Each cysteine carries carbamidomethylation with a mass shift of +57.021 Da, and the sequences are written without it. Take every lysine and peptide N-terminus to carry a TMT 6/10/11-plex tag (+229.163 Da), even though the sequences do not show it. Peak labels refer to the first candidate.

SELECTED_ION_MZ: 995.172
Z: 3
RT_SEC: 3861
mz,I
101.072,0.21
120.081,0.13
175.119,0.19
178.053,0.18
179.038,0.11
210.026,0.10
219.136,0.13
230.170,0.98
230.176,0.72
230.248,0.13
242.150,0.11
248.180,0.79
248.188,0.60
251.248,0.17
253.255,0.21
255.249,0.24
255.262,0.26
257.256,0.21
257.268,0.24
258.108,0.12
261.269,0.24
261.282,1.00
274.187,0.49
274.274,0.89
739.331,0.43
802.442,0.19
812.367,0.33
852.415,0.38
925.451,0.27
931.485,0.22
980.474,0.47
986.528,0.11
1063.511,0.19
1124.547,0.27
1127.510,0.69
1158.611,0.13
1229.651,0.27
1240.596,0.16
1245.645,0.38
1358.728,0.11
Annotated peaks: 230.17 = cleaved tag, 812.37 = b4, 925.45 = b5, 1229.65 = y11, 1124.55 = b7, 101.07 = imm(Q), 175.12 = y1, 986.53 = y8
Likeliest peptide: YCMQLAQIQEM(+15.99)IGSVEEQLAQLR
Confidence: 90%
Formula: C124[13C]4H212N33[15N]O41S3
Theoretical neutral mass: 2982.4816 Da
Cleavages seen: 6 of 22
Precursor neutral mass: 2982.494 Da

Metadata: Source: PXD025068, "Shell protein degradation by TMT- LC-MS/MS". Organism(s): Spondylus gaederopus. Sample conditions: material: shell powder; extract: intracrystalline proteins, acid-soluble and acid-insoluble matrix combined; treatment: artificial ageing by heating at 110 °C; tmt channels: heating times 0, 1, 2, 4, 8, 16, 24, 48, 96, 240 h plus blank. Protease for the digest: trypsin. For these measurements the instrument was Q Exactive HF.